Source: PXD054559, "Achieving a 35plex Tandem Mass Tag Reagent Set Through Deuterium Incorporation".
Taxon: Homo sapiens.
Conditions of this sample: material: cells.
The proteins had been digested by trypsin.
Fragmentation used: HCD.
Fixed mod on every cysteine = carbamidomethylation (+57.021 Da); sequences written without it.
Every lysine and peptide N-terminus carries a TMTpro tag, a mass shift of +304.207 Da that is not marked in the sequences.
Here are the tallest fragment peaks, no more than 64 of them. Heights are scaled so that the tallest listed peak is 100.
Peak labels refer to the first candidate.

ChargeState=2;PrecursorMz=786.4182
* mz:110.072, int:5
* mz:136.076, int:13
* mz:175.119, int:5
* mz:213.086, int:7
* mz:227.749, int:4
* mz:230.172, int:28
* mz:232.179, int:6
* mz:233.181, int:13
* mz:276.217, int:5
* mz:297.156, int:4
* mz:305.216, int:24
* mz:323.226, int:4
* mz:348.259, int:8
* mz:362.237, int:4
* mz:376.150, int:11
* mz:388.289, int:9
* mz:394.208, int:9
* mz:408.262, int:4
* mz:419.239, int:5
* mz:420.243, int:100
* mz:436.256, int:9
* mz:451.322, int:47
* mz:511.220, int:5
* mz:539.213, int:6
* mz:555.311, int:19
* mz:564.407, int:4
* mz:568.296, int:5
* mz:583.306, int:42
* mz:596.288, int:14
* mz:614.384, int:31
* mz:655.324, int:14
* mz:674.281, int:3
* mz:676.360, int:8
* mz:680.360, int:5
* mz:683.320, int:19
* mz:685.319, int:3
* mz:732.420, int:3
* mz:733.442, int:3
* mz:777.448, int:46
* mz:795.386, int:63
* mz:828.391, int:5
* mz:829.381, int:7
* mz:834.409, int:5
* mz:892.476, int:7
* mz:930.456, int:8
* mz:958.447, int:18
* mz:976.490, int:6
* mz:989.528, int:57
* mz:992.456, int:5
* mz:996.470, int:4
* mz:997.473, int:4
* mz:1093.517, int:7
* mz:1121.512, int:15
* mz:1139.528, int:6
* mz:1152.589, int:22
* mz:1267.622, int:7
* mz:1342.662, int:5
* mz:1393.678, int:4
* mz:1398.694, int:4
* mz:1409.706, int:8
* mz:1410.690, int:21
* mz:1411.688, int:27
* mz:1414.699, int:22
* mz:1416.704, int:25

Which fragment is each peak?
451.322 → y1 +K
614.384 → y2 +Y
777.448 → y3 +Y
892.476 → y4 +D
989.528 → y5 +P
1152.589 → y6 +Y
420.243 → b1 +D
583.306 → b2 +Y
680.360 → b3 +P
795.386 → b4 +D
958.447 → b5 +Y
1121.512 → b6 +Y
555.311 → a2
930.456 → a5
1093.517 → a6
213.086 → int. PD
376.150 → int. YPD
539.213 → int. YPDY
136.076 → imm Y
305.216 → cleaved tag

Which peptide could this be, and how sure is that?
{"DYPDYYK": "confident, 99%"}

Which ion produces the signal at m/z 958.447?
The identity of the m/z 958.447 peak is b5: the first 5 residues (DYPDY), charge 1+.